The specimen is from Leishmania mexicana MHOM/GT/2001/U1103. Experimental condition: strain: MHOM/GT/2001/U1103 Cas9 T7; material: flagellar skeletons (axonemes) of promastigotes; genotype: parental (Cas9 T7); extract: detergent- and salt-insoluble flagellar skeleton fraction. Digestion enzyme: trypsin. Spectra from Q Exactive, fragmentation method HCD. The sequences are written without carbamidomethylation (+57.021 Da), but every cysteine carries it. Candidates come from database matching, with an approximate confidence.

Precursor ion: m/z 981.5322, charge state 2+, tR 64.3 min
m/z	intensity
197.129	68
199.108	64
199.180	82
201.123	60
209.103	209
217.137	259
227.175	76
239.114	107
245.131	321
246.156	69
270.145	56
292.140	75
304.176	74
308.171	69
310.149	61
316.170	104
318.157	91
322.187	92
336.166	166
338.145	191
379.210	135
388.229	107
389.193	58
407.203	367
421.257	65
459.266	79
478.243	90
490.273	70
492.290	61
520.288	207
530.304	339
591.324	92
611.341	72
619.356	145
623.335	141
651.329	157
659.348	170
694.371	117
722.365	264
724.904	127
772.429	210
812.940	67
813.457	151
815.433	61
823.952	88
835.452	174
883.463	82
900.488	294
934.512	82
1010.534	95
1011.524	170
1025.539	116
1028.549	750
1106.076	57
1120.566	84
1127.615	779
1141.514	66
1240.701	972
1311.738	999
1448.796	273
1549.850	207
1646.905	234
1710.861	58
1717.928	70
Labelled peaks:
y13	1311.738
y12	1240.701
y11	1127.615
y10	1028.549
internal APTH	407.203
y6	530.304
b2	245.131
y9	900.488
y14	1448.796
b7	722.365
a2	217.137
y16	1646.905
y8	772.429
internal HA	209.103
internal PTHAL	520.288
y15	1549.850
b8	835.452
y7	659.348
y10-NH3	1011.524
internal PTH	336.166
b6	651.329
internal PTHALV	619.356
a6	623.335
y14^2+	724.904
a7	694.371
y4	388.229
internal TH	239.114
b3	316.170
y10-H2O	1010.534
internal HAL	322.187
internal PTH-H2O	318.157
y16^2+	823.952
y9-NH3	883.463
b9	934.512
y5	459.266
internal THA-H2O	292.140
y17	1717.928
y2	246.156
internal HALV	421.257
internal PT	199.108
internal THA	310.149
y16-NH3^2+	815.433
internal APT	270.145
Best hit: LMAPTHALVQQLEAAAAAR
Confidence: near certain
PTMs: none
Theoretical neutral mass: 1961.0517 Da
Matched intensity: 84%
Backbone bonds with an ion: 15 of 18
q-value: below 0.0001
Protein match: Uncharacterized protein (LMXM_03_0880, E9AJX2)
Position in protein: 150-168
Protein's organism: Leishmania mexicana
Precursor neutral mass: 1961.050 Da
Stretches of unproven order: L1-M2, A18-R19